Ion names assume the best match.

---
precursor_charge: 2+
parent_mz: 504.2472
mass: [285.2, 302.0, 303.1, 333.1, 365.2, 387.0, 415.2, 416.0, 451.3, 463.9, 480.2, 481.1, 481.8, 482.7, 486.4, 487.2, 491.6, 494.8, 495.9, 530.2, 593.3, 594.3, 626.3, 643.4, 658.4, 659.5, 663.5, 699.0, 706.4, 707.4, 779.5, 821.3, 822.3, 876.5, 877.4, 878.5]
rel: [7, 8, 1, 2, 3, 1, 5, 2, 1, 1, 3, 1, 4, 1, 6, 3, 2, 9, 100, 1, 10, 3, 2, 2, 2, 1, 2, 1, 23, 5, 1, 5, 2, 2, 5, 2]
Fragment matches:
706.4	y6
593.3	y5
494.8	parent-18^2+
302.0	b2
707.4	y6 13C
821.3	y7
415.2	b3
594.3	y5 13C
365.2	y3
480.2	y4
822.3	y7 13C
416.0	b3 13C
481.1	y4 13C
Putative IDs:
#1 WDILDSMK, probability 0.99
Calculated mass: 1006.4794 Da
Precursor mass error: +0.5 ppm
Explained intensity: 35%
Cleavages seen: 5 of 7
From protein: Phenylalanine ammonia-lyase (KP509_35G045000, A0A8T2QGH7)
Position in protein: 191-198
Taxon: Ceratopteris richardii
Order taken from the database: S6-K8

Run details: Derived from Ceratopteris richardii. Sample details: run type: fraction series; material: frond extract; extract: native extract, size exclusion chromatography. Enzyme: trypsin. Tandem mass spectra were obtained on Orbitrap Fusion. MS2 resolution: low (0.5 m/z tolerance).